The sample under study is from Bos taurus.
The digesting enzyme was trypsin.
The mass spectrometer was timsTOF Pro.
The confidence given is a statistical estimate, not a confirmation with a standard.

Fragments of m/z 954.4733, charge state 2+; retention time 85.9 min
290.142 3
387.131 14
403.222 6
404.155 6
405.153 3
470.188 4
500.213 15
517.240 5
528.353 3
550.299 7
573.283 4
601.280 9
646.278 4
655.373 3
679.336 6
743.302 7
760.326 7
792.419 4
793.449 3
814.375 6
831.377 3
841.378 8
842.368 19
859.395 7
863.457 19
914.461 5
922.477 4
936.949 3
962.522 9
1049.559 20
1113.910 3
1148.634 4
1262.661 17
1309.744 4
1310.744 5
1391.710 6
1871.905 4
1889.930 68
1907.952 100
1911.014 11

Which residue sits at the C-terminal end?
The residue is arginine (R).

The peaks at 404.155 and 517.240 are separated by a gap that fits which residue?
With a residue mass of 113.084, leucine or isoleucine (L/I) matches the gap of 113.085.

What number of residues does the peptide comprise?
Residue count: 16.

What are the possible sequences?
QM[+15.9949]QLENVSVALEFLDR
Confidence in the match: high
Could also be: nothing close

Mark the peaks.
1049.559 y(9), 863.457 y(7), 842.368 b(7)-NH3, 1262.661 y(11), 500.213 b(4)-NH3, 387.131 b(3)-NH3, 962.522 y(8), 841.378 b(7)-H2O, 760.326 b(6), 743.302 b(6)-NH3, 550.299 y(4), 859.395 b(7), 404.155 b(3), 403.222 y(3), 679.336 y(5), 1391.710 y(12), 517.240 b(4), 922.477 precursor-CH4SO^2, 646.278 b(5), 1148.634 y(10), 792.419 y(6), 290.142 y(2)